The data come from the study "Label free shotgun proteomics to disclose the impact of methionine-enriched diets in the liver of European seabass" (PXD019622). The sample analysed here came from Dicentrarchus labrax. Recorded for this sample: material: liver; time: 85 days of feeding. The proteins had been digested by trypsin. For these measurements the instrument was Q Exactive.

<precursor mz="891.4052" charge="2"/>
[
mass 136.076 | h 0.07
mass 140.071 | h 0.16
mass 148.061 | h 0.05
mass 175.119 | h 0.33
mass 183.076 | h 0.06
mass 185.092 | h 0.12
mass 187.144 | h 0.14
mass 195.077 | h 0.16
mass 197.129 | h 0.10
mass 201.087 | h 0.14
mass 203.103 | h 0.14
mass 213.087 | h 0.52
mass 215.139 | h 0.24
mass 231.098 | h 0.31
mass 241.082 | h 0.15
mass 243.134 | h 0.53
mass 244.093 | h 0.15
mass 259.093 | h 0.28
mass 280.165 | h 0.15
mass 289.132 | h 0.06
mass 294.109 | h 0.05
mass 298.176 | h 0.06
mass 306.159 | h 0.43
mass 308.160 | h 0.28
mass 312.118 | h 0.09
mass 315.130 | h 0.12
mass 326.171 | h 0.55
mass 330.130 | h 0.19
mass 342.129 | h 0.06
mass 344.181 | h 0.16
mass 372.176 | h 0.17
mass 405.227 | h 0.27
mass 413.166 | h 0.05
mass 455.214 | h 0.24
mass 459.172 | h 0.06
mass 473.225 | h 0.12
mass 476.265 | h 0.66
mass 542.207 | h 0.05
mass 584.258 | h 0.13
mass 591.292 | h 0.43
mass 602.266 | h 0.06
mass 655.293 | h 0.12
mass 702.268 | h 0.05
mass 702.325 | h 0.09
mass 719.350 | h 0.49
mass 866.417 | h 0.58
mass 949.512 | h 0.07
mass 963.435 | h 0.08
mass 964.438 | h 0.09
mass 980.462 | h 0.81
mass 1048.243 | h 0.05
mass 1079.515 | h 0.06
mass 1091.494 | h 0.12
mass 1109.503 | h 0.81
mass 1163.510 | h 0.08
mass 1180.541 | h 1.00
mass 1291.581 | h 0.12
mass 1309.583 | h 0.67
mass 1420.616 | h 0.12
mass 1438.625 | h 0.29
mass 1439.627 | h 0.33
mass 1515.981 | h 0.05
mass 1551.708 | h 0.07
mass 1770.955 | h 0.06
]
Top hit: ETLEEAENFQDAVMR - secure, 99%
Monoisotopic mass: 1780.7938 Da | Precursor mass error: +1.2 ppm | Intensity explained: 89% | Residues the ladder does not order: E1-T2
Explained peaks:
y10 1180.541
y9 1109.503
y8 980.462
y11 1309.583
y4 476.265
y7 866.417
b3-18 326.171
internal LE 243.134
b2-18 213.087
y6 719.350
y5 591.292
y2 306.159
y1 175.119
y12 M+1 1439.627
b2 231.098
y12 1438.625
internal EE 259.093
y3 405.227
internal TL 215.139
b4-18 455.214
internal EEA 330.130
internal LEE 372.176
b3 344.181
internal EN 244.093
internal EE-18 241.082
internal TL-28 187.144
internal EA 201.087
a2 203.103
b5-18 584.258
y12-18 1420.616
y11^2 655.293
y9-18 1091.494
b4 473.225
internal AEN 315.130
y11-18 1291.581
internal TL-18 197.129
internal EEA-18 312.118
y6-17 702.325
y8-17 M+1 964.438
y10-17 1163.510
y8-17 963.435
y13 1551.708
b5 602.266
internal EEAE 459.172
y2-17 289.132
internal EA-18 183.076